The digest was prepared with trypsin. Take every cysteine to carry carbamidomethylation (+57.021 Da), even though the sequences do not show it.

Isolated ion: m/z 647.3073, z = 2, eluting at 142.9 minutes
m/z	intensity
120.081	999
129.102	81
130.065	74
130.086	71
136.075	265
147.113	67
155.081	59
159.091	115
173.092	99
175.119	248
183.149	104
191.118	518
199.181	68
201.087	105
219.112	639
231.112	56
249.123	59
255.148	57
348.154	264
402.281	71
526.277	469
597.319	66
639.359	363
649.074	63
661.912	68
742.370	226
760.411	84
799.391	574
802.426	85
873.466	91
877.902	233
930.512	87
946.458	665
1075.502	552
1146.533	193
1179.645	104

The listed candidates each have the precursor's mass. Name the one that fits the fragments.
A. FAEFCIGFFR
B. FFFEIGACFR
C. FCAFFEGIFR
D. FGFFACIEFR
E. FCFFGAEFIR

(A)

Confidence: confident, 99%
Peak annotations: 175.12 = y1 | 526.28 = y4 | 639.36 = y5 | 799.39 = y6 | 946.46 = y7 | 1075.50 = y8 | 1146.53 = y9 | 219.11 = b2 | 348.15 = b3 | 191.12 = a2 | 173.09 = int(AE-CO) | 201.09 = int(AE) | 120.08 = imm(F)